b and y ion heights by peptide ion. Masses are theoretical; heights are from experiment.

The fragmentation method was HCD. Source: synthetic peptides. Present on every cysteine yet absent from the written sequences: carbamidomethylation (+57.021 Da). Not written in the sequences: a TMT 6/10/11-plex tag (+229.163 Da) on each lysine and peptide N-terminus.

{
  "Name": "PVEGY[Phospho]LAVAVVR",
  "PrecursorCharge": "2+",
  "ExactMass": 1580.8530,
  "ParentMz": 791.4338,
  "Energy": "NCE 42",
  "mz_array": [175.12, 274.19, 327.22, 373.26, 426.29, 444.29, 543.36, 555.33, 612.36, 614.40, 727.48, 855.39, 968.47, 970.51, 1027.53, 1039.51, 1138.57, 1156.58, 1209.61, 1255.64],
  "intensity_array": [1000, 230, 50, 200, 320, 410, 120, 340, 230, 110, 100, 450, 310, 30, 210, 450, 270, 50, 100, 50],
  "ion": ["y1", "y2", "b1", "y3", "b2", "y4", "y5", "b3", "b4", "y6", "y7", "b5", "b6", "y8", "y9", "b7", "b8", "y10", "b9", "y11"]
}

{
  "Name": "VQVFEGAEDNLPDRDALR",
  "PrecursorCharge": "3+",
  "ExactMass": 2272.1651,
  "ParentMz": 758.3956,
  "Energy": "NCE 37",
  "mz_array": [175.12, 288.20, 315.69, 329.24, 359.24, 421.73, 457.30, 474.27, 478.27, 535.29, 556.37, 592.80, 630.37, 657.33, 692.84, 703.43, 721.36, 785.88, 832.48, 842.45, 859.41, 889.50, 900.46, 908.94, 957.97, 960.54, 972.97, 993.49, 1050.03, 1069.57, 1089.58, 1204.60, 1318.65, 1431.73, 1643.81],
  "intensity_array": [960, 60, 670, 490, 830, 160, 610, 180, 90, 1000, 570, 180, 130, 20, 20, 270, 210, 40, 230, 50, 80, 180, 10, 70, 170, 110, 100, 60, 70, 40, 50, 160, 70, 20, 20],
  "ion": ["y1", "y2", "y5^2+", "b1", "y3", "y7^2+", "b2", "y4", "y8^2+", "y9^2+", "b3", "y10^2+", "y5", "y11^2+", "y12^2+", "b4", "y13^2+", "y14^2+", "b5", "y7", "y15^2+", "b6", "b14^2+", "y16^2+", "b15^2+", "b7", "y17^2+", "b16^2+", "b17^2+", "y9", "b8", "b9", "b10", "b11", "b13"]
}

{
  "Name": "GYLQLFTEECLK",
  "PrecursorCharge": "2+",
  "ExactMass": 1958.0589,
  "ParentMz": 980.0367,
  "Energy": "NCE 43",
  "mz_array": [287.19, 376.28, 450.26, 489.36, 563.34, 649.39, 691.40, 778.43, 804.48, 907.48, 951.55, 1008.52, 1052.60, 1155.59, 1181.64, 1268.68, 1310.68, 1396.73, 1470.71],
  "intensity_array": [630, 530, 1000, 190, 640, 200, 1000, 120, 320, 70, 120, 110, 50, 80, 50, 30, 40, 10, 10],
  "ion": ["b1", "y1", "b2", "y2", "b3", "y3", "b4", "y4", "b5", "y5", "b6", "y6", "b7", "y7", "b8", "y8", "b9", "y9", "b10"]
}